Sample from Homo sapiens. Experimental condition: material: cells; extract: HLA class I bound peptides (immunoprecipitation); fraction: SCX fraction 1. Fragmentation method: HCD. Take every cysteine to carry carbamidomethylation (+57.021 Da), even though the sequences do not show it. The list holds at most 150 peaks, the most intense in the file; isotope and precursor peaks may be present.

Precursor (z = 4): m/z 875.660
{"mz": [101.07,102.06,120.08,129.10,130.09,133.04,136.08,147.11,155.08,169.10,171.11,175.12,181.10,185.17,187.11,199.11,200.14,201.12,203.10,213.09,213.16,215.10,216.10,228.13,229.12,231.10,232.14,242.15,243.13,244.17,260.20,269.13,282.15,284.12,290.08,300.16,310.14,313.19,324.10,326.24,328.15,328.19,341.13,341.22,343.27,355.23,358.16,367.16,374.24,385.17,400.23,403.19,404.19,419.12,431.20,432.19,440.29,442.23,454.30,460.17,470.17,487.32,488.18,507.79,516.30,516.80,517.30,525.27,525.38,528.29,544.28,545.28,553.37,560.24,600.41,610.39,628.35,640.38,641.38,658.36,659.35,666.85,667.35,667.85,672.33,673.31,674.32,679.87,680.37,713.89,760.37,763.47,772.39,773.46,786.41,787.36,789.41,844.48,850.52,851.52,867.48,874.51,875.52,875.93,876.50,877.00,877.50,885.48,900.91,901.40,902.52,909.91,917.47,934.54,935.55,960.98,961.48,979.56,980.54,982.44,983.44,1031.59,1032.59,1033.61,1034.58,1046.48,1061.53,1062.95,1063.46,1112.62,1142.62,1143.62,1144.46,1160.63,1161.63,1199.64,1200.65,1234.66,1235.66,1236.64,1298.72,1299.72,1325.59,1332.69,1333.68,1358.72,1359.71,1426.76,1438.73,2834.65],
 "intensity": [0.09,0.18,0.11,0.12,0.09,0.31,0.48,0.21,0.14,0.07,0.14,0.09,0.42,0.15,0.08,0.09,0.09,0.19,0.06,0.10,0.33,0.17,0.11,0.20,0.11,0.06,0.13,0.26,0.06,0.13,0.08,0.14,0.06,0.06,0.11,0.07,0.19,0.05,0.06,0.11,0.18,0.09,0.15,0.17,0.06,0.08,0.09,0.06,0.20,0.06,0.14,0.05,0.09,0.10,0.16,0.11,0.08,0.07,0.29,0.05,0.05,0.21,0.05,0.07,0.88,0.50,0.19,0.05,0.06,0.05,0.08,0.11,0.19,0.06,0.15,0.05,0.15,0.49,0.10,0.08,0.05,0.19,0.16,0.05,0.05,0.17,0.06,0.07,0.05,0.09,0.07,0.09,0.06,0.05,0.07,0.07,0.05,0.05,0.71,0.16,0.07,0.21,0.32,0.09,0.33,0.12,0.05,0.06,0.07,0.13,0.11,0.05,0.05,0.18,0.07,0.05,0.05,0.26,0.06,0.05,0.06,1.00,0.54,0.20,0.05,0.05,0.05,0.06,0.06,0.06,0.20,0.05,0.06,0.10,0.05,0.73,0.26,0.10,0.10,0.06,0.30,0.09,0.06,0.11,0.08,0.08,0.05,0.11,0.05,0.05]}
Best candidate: VDINTEDLEDGTCRVTYCPTEPGNYIINIK
Confidence: 0.90
Modified residues: only the fixed ones
Elemental formula: C149H235N39O54S2
Theoretical neutral mass: 3498.6283 Da
Bond coverage: 15 of 29
Protein match: Filamin-A (FLNA, P21333)
Residues: 2090-2119
Organism: Homo sapiens
Stretches of unproven order: V1-D2, T5-E6, D7-T16, Y17-C18, P19-T20, G23-N24
Matched peaks:
- y1, 147.11
- y2, 260.20
- y3, 374.24
- y4, 487.32
- y4++, 244.17
- y5, 600.41
- y6, 763.47
- y8, 934.54
- y9, 1031.59
- y9++, 516.30
- y10, 1160.63
- y12, 1358.72
- y12++, 679.87
- b2, 215.10
- b3, 328.19
- b4, 442.23
- b6, 672.33
- b16++, 909.91
- y1-H2O, 129.10
- y1-NH3, 130.09
- y9-NH3++, 507.79
- y10-H2O, 1142.62
- b5-H2O, 525.27
- b16-H2O++, 900.91
- b16-NH3++, 901.40
- b17-H2O++, 982.44
- b18-NH3++, 1062.95
- a2, 187.11
- int. PGN, 269.13
- int. EPG, 284.12
- int. PTE-H2O, 310.14
- int. PTE, 328.15
- int. IIN, 341.22
- int. EDL, 358.16
- int. TEPG, 385.17
- int. PGNY, 432.19
- int. IINI, 454.30
- int. CPTE, 488.18
- int. PGNYI, 545.28
- imm E, 102.06
- imm C(cam), 133.04
- imm Y, 136.08
- y9++ isotope, 516.80
- y9++ 2nd isotope, 517.30
- y12++ isotope, 680.37
- y8 isotope, 935.55
- y9 isotope, 1032.59
- b18-NH3++ isotope, 1063.46
- y10-H2O isotope, 1143.62
- y10 isotope, 1161.63